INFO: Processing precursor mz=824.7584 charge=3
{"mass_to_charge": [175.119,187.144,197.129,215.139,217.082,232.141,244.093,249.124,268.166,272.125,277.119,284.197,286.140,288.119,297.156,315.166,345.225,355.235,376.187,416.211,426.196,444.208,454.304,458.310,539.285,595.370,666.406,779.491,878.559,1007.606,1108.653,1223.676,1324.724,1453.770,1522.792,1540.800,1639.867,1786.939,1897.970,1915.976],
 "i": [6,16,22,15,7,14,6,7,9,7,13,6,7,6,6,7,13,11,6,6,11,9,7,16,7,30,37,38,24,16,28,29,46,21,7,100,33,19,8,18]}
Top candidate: LTADGVEFVSETDTEVLAHLIGR, probability 0.99
PTMs: none
Mass error: -0.4 ppm
Cleavages seen: 18 of 22
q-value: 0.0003
Observed mass: 2471.253 Da
Residues the ladder does not order: L1-T2, A3-V6
Fragment matches:
* 175.12 = y1
* 187.14 = a2
* 197.13 = b2-H2O
* 215.14 = b2
* 217.08 = SE internal
* 232.14 = y2
* 244.09 = ADG internal
* 249.12 = EF-CO internal
* 268.17 = b3-H2O
* 272.13 = DGV internal
* 277.12 = EF internal
* 284.20 = VLA internal
* 286.14 = GVE internal
* 288.12 = TAD internal
* 345.23 = y3
* 376.19 = VEF internal
* 458.31 = y4
* 539.29 = b6-H2O
* 595.37 = y5
* 666.41 = y6
* 779.49 = y7
* 878.56 = y8
* 1007.61 = y9
* 1108.65 = y10
* 1223.68 = y11
* 1324.72 = y12
* 1453.77 = y13
* 1522.79 = y14-H2O
* 1540.80 = y14
* 1639.87 = y15
* 1786.94 = y16
* 1897.97 = y17-H2O
* 1915.98 = y17

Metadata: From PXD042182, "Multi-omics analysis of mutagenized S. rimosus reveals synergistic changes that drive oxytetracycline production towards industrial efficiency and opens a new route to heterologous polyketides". Organism: Streptomyces rimosus subsp. rimosus. The protease used was trypsin. Spectra from Q Exactive HF. Multiply charged fragments may be listed at their singly charged m/z, since the data were charge-deconvoluted.